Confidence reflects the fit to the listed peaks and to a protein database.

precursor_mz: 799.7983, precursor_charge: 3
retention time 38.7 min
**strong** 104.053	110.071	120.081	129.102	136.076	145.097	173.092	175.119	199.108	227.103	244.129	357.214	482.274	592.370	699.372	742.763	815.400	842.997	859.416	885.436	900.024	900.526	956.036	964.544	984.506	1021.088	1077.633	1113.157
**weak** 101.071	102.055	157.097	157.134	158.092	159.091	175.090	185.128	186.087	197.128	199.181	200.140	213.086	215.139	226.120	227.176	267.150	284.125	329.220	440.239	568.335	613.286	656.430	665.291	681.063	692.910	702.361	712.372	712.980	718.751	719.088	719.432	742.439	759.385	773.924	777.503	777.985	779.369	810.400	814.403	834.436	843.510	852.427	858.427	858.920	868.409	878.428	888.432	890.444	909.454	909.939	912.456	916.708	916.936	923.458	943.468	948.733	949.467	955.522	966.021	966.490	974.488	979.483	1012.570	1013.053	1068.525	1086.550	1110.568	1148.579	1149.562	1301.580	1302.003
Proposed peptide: TAALLENMELKPYRILVAVPR
Certainty: good
Modifications: none | Molecular formula: C109H185N29O29S | Calculated mass: 2396.3614 Da | Share of listed intensity explained: 42% | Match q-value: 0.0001 | Protein match: Lipid A biosynthesis acyltransferase (Amuc_1541, B2ULH5) | Protein positions: 292-312 | Organism: Akkermansia muciniphila | Neutral mass: 2396.373 Da
Peak identities:
102.055: imm. E
104.053: imm. M
136.076: imm. Y
145.097: a2
158.092: y1-NH3
173.092: b2
175.119: y1
226.120: b3-H2O
244.129: b3
329.220: a4
357.214: b4
592.370: y10^2
718.751: y18^3
719.088: y18^3 isotope
742.439: y19^3
842.997: y14^2
900.024: y15^2
900.526: y15^2 isotope
956.036: y16-NH3^2
964.544: y16^2
1012.570: y17-NH3^2
1021.088: y17^2
1077.633: y18^2
1086.550: b10
1113.157: y19^2
Looks chimeric with: MAKDVDNALHEVIQTWGHKTPEEAAAYVADMKQHR, 5+, precursor 798.80. Ions: y3 440.239, y4 568.335, y5 699.372, y6 814.403, y7 885.436, y8 984.506

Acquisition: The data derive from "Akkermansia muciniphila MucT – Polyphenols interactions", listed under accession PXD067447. Sample source (organism): Akkermansia muciniphila ATCC BAA-835. Cell pellets lysed by sonication in Tris buffer, proteins reduced, alkylated and trypsin digested; peptides analysed by nanoLC-MS/MS on an nLC1000 with an Orbitrap Exploris 480. Sample conditions: strain: MucT (ATCC BAA-835); material: cells; medium: basal medium; treatment: vehicle control; time: 12 h. Proteins were proteolysed with trypsin. Spectra were recorded on Orbitrap Exploris 480 using HCD fragmentation.